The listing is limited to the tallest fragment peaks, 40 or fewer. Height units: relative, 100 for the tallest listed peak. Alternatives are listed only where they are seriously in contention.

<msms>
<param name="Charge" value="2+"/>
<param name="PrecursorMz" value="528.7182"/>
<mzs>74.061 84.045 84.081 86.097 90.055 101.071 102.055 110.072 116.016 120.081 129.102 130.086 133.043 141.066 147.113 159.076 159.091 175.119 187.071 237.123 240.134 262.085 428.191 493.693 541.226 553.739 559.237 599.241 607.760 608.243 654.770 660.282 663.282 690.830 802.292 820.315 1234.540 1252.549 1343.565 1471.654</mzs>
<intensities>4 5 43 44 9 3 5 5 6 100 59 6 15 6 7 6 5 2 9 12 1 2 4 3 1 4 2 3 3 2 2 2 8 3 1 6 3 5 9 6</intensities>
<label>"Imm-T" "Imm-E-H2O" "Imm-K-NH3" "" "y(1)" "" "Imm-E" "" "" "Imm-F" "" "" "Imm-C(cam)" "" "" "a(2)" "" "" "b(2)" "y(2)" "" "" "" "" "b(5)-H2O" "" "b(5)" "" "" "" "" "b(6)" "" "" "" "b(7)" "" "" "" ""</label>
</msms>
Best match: ADDKETC[+57.0215]FA
Confidence: fairly confident
Modifications: carbamidomethylation on C7
Chemical formula: C43H65N11O18S
Calculated monoisotopic mass: 1055.4230 Da
Precursor mass error: -1.1 ppm
Share of listed intensity explained: 52%
Cleavages seen: 5 of 8
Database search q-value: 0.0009
Source protein: Albumin (ALB, P02768)
Position in protein: 585-593

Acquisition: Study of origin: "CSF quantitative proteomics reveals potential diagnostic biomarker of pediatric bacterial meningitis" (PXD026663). Taxon: Homo sapiens. Sample details: material: cerebrospinal fluid. Proteins were cut into peptides with trypsin. The mass spectrometer used for acquisition was Q Exactive. Multiply charged fragments may be listed at their singly charged m/z, since the data were charge-deconvoluted.